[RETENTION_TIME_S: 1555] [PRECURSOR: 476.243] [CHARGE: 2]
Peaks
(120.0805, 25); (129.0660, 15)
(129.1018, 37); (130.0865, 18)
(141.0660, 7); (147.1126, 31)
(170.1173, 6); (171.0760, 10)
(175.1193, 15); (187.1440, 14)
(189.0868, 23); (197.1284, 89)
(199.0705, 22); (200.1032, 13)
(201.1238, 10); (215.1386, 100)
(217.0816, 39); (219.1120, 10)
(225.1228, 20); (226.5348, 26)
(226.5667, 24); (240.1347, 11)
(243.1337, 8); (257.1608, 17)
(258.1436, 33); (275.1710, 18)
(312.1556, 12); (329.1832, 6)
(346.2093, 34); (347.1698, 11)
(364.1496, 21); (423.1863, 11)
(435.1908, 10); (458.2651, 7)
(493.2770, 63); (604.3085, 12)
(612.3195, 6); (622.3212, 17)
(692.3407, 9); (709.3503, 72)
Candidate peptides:
1. ELSEFAQK, 99%
Modified residues: none
Chemical formula: C42H66N10O15
Theoretical neutral mass: 950.4709 Da
Backbone bonds with an ion: 6 of 7
Neutral mass: 950.471 Da
Residues the ladder does not order: E1-L2
What each peak is: 120.08 (Imm-F) | 129.10 (y1-H2O+) | 130.09 (y1-NH3+) | 147.11 (y1+) | 189.09 (internal-SE-CO) | 199.07 (internal-SE-H2O) | 200.10 (internal-AQ) | 201.12 (internal-LS) | 215.14 (a2+) | 217.08 (internal-SE) | 219.11 (internal-FA) | 225.12 (b2-H2O+) | 243.13 (b2+) | 257.16 (y2-H2O+) | 258.14 (y2-NH3+) | 275.17 (y2+) | 312.16 (b3-H2O+) | 329.18 (y3-NH3+) | 346.21 (y3+) | 347.17 (internal-FAQ) | 364.15 (internal-SEF) | 493.28 (y4+) | 604.31 (y5-H2O+) | 622.32 (y5+) | 709.35 (y6+)

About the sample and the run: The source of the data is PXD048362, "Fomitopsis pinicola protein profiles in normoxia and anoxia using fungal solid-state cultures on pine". organism=Fomitopsis pinicola. Proteolysis: trypsin. Measurements were performed with Orbitrap Exploris 480 as the instrument.